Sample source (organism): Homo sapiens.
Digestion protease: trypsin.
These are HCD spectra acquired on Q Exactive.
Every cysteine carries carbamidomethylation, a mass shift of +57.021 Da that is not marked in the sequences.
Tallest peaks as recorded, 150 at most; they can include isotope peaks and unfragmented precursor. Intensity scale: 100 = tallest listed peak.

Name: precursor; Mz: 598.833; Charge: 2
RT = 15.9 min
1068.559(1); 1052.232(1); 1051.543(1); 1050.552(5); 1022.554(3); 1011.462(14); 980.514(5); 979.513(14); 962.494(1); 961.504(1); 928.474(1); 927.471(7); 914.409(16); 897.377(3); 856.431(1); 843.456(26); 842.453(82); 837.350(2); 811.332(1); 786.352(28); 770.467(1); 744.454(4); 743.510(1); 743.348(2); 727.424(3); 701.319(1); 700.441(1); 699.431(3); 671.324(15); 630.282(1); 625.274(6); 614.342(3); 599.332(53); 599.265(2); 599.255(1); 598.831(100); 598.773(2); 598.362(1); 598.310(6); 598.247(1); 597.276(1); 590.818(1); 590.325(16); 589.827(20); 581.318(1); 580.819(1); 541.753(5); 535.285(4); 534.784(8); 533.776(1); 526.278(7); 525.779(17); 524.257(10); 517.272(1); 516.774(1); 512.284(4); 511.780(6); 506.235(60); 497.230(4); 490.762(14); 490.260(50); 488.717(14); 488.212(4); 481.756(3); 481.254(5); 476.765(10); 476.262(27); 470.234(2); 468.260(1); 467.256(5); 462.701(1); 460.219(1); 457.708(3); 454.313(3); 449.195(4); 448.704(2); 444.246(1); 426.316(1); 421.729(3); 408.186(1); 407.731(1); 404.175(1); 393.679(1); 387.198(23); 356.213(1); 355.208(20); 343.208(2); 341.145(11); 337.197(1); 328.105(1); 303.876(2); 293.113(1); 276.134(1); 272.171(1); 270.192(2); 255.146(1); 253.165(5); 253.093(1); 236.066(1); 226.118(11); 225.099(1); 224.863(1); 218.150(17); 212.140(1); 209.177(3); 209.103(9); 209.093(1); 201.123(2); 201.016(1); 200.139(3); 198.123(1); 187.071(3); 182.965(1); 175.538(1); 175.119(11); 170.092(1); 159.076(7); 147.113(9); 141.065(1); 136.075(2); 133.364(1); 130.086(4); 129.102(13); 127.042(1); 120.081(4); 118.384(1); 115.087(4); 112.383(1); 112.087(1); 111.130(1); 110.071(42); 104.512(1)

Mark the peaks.
mz,ion
147.113,y1 +K
218.150,y2 +A
355.208,y3 +H
470.234,y4 +D
743.348,y6 +CL
856.431,y7 +I
927.471,y8 +A
270.192,b2 +LR
454.313,b4 +AI
614.342,b5 +C
727.424,b6 +L
842.453,b7 +D
421.729,b7++
979.513,b8 +H
490.260,b8++
1050.552,b9 +A
525.779,b9++
129.102,y1-H2O
130.086,y1-NH3
200.139,y2-H2O
201.123,y2-NH3
337.197,y3-H2O
533.776,y9-NH3++
253.165,b2-NH3
961.504,b8-H2O
962.494,b8-NH3
481.254,b8-H2O++
516.774,b9-H2O++
426.316,a4
699.431,a6
1022.554,a9
589.827,precursor-H2O++
598.831,precursor++
209.103,internal HA
225.099,internal DH-CO
253.093,internal DH
110.071,immonium H
112.087,immonium R-NH3
356.213,y3 iso1
481.756,b8-H2O++ iso1
490.762,b8++ iso1
517.272,b9-H2O++ iso1
526.278,b9++ iso1
590.325,precursor-H2O++ iso1
599.332,precursor++ iso1
843.456,b7 iso1
928.474,y8 iso1
980.514,b8 iso1

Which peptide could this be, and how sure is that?
* LRAICLDHAK (99%)
Apparently also in the isolation window: DAPQDFHPDR (2+), giving y1 175.119, b2 187.071, y3 387.198, y4 524.257, y5 671.324, y6 786.352, b7 811.332, y7 914.409, y8 1011.462